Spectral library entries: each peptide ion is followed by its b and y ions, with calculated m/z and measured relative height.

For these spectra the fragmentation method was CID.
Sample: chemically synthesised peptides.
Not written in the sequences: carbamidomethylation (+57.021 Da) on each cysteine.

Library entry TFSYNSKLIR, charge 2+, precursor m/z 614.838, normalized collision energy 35
> 175.1190 / 27 "y1"
> 249.1234 / 15 "b2"
> 288.2030 / 17 "y2"
> 308.7107 / 1 "y5^2"
> 336.1554 / 7 "b3"
> 365.7321 / 6 "y6^2"
> 401.2871 / 29 "y3"
> 414.6980 / 5 "b7^2"
> 447.2638 / 16 "y7^2"
> 471.2400 / 5 "b8^2"
> 490.7798 / 100 "y8^2"
> 499.2187 / 4 "b4"
> 529.3820 / 10 "y4"
> 564.3140 / 40 "y9^2"
> 616.4141 / 1 "y5"
> 700.2937 / 3 "b6"
> 730.4570 / 30 "y6"
> 828.3887 / 21 "b7"
> 893.5203 / 26 "y7"
> 941.4727 / 54 "b8"
> 980.5524 / 76 "y8"
> 1054.5568 / 77 "b9"
> 1127.6207 / 1 "y9"

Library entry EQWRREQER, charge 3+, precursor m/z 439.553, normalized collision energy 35
> 175.1190 / 60 "y1"
> 258.1085 / 3 "b2"
> 281.1350 / 1 "y4^2"
> 300.6481 / 1 "b4^2"
> 304.1616 / 7 "y2"
> 359.1855 / 26 "y5^2"
> 378.6986 / 13 "b5^2"
> 432.2201 / 18 "y3"
> 443.2199 / 3 "b6^2"
> 444.1878 / 2 "b3"
> 507.2492 / 16 "b7^2"
> 530.2758 / 4 "y7^2"
> 561.2627 / 10 "y4"
> 571.7705 / 100 "b8^2"
> 594.3051 / 1 "y8^2"
> 600.2889 / 3 "b4"
> 717.3638 / 1 "y5"
> 756.3900 / 1 "b5"
> 885.4326 / 1 "b6"
> 1013.4911 / 1 "b7"
> 1142.5337 / 1 "b8"

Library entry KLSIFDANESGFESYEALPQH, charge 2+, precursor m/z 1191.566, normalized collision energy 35
> 381.1881 / 100 "y3"
> 442.3024 / 5 "b4"
> 494.2722 / 18 "y4"
> 553.2798 / 1 "b10^2"
> 565.3093 / 17 "y5"
> 589.3708 / 8 "b5"
> 639.2935 / 1 "y11^2"
> 655.3248 / 1 "b12^2"
> 694.3519 / 13 "y6"
> 704.3978 / 50 "b6"
> 719.8461 / 1 "b13^2"
> 747.3308 / 3 "y13^2"
> 763.3621 / 1 "b14^2"
> 775.4349 / 12 "b7"
> 804.3522 / 1 "y14^2"
> 857.4152 / 13 "y7"
> 889.4778 / 12 "b8"
> 897.3843 / 3 "y16^2"
> 909.4150 / 3 "b16^2"
> 944.4472 / 41 "y8"
> 970.9185 / 2 "y17^2"
> 1001.4756 / 11 "b18^2"
> 1018.5204 / 36 "b9"
> 1027.4606 / 2 "y18^2"
> 1050.0021 / 2 "b19^2"
> 1070.9766 / 3 "y19^2"
> 1073.4899 / 24 "y9"
> 1105.5524 / 24 "b10"
> 1114.0314 / 6 "b20^2"
> 1127.5186 / 6 "y20^2"
> 1162.5739 / 9 "b11"
> 1220.5582 / 11 "y10"
> 1277.5797 / 32 "y11"
> 1309.6423 / 21 "b12"
> 1364.6117 / 53 "y12"
> 1438.6849 / 34 "b13"
> 1493.6543 / 17 "y13"
> 1525.7169 / 10 "b14"
> 1607.6973 / 24 "y14"
> 1678.7344 / 56 "y15"
> 1688.7803 / 15 "b15"
> 1793.7614 / 19 "y16"
> 1817.8229 / 23 "b16"
> 1888.8600 / 26 "b17"
> 1940.8297 / 14 "y17"

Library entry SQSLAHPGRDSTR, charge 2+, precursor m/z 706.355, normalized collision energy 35
> 216.0979 / 6 "b2"
> 276.1666 / 3 "y2"
> 303.1299 / 2 "b3"
> 346.1777 / 2 "y6^2"
> 363.1987 / 81 "y3"
> 416.2140 / 5 "b4"
> 478.2256 / 13 "y4"
> 487.2511 / 13 "b5"
> 555.2941 / 7 "y10^2"
> 568.7758 / 10 "b11^2"
> 619.2996 / 4 "b12^2"
> 624.3100 / 35 "b6"
> 634.3267 / 6 "y5"
> 662.8395 / 11 "y12^2"
> 691.3482 / 9 "y6"
> 778.3842 / 2 "b8"
> 788.4009 / 23 "y7"
> 925.4598 / 1 "y8"
> 934.4854 / 8 "b9"
> 996.4969 / 4 "y9"
> 1049.5123 / 100 "b10"
> 1109.5811 / 2 "y10"
> 1136.5443 / 3 "b11"
> 1237.5920 / 5 "b12"

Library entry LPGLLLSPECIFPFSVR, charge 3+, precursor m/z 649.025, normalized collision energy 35
> 211.1441 / 1 "b2"
> 254.6475 / 1 "y4^2"
> 268.1656 / 2 "b3"
> 274.1874 / 2 "y2"
> 303.1739 / 19 "y5^2"
> 361.2194 / 4 "y3"
> 376.7081 / 15 "y6^2"
> 381.2496 / 4 "b4"
> 433.2502 / 2 "y7^2"
> 494.3337 / 7 "b5"
> 508.2878 / 9 "y4"
> 513.2655 / 19 "y8^2"
> 605.3406 / 100 "y5"
> 607.4178 / 9 "b6"
> 626.3132 / 32 "y10^2"
> 694.4498 / 3 "b7"
> 726.3712 / 4 "y12^2"
> 752.4090 / 40 "y6"
> 791.5026 / 5 "b8"
> 839.4553 / 2 "y14^2"
> 865.4930 / 10 "y7"
> 916.4924 / 4 "y16^2"
> 920.5452 / 3 "b9"
> 1025.5237 / 2 "y8"
> 1080.5758 / 2 "b10"
> 1154.5663 / 1 "y9"
> 1193.6599 / 4 "b11"
> 1340.7283 / 1 "b12"

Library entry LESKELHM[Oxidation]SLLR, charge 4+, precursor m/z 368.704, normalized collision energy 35
> 144.6051 / 1 "y2^2"
> 175.1190 / 3 "y1"
> 201.1472 / 1 "y3^2"
> 229.6341 / 2 "b4^2"
> 243.1339 / 13 "b2"
> 244.6632 / 1 "y4^2"
> 258.1427 / 1 "y6^3"
> 279.8203 / 2 "b7^3"
> 288.2030 / 28 "y2"
> 294.1554 / 2 "b5^2"
> 318.1809 / 10 "y5^2"
> 328.8322 / 4 "b8^3"
> 330.1660 / 2 "b3"
> 338.8515 / 1 "y8^3"
> 357.8428 / 8 "b9^3"
> 381.5499 / 3 "y9^3"
> 386.7104 / 25 "y6^2"
> 395.5375 / 2 "b10^3"
> 401.2871 / 5 "y3"
> 410.5605 / 100 "y10^3"
> 419.2269 / 7 "b7^2"
> 433.2322 / 1 "b11^3"
> 443.2524 / 11 "y7^2"
> 453.5747 / 72 "y11^3"
> 458.2609 / 3 "b4"
> 488.3191 / 6 "y4"
> 492.7446 / 1 "b8^2"
> 507.7737 / 6 "y8^2"
> 536.2606 / 10 "b9^2"
> 587.3035 / 1 "b5"
> 592.8026 / 1 "b10^2"
> 635.3545 / 2 "y5"
> 649.3447 / 1 "b11^2"
> 700.3876 / 1 "b6"
> 837.4465 / 1 "b7"
> 885.4975 / 1 "y7"

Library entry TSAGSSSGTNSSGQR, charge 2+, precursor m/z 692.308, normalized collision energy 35
> 303.1775 / 5 "y2"
> 317.1456 / 16 "b4"
> 360.1990 / 11 "y3"
> 403.6912 / 13 "y8^2"
> 404.1776 / 13 "b5"
> 447.2072 / 16 "y9^2"
> 447.2310 / 16 "y4"
> 534.2393 / 26 "y11^2"
> 534.2631 / 26 "y5"
> 562.7500 / 27 "y12^2"
> 598.2686 / 100 "y13^2"
> 641.7845 / 39 "y14^2"
> 648.3060 / 72 "y6"
> 736.3108 / 12 "b9"
> 749.3536 / 26 "y7"
> 806.3751 / 60 "y8"
> 850.3537 / 43 "b10"
> 893.4072 / 35 "y9"
> 937.3857 / 6 "b11"
> 980.4391 / 22 "y10"
> 1067.4712 / 27 "y11"
> 1124.4927 / 32 "y12"
> 1195.5298 / 4 "y13"
> 1209.4978 / 7 "b14"